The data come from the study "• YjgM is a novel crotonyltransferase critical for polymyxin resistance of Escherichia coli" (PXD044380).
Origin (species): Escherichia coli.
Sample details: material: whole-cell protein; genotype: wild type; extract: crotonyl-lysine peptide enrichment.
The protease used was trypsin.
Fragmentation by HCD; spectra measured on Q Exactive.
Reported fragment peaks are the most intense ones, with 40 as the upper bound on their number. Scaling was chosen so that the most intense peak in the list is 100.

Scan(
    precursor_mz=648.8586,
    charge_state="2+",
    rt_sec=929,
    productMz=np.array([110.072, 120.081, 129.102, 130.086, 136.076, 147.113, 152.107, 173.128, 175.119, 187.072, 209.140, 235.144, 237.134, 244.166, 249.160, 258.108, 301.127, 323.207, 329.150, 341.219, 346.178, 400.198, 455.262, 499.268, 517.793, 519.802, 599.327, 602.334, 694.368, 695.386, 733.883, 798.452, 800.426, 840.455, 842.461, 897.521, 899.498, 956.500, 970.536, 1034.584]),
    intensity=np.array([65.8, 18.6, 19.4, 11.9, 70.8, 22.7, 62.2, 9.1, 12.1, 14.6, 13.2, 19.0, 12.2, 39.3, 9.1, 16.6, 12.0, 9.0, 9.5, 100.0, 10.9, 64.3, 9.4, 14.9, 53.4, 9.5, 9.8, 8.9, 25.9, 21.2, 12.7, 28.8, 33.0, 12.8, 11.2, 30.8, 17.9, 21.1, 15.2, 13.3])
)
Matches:
- VYHVK(cr)FNPPK (99%)
Mods: crotonylation on K5; Calculated monoisotopic mass: 1295.7026 Da; Precursor error: +0.0 ppm; Backbone bonds with an ion: 9 of 9; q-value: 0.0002; Source protein: Adenylate kinase (adk, P69442); Observed mass: 1295.703 Da; Order not fixed by the main ion series: none
Ions assigned: 110.07 [imm(H)], 120.08 [imm(F)], 129.10 [y1-H2O], 130.09 [y1-NH3], 136.08 [imm(Y)], 147.11 [y1], 209.14 [int(HV-CO)], 235.14 [a2], 237.13 [int(HV)], 244.17 [y2], 301.13 [int(YH)], 323.21 [y3-H2O], 341.22 [y3], 400.20 [b3], 455.26 [y4], 499.27 [b4], 517.79 [y8(2+)], 599.33 [y9(2+)], 602.33 [y5], 695.39 [b5], 798.45 [y6], 842.46 [b6], 897.52 [y7], 956.50 [b7], 1034.58 [y8]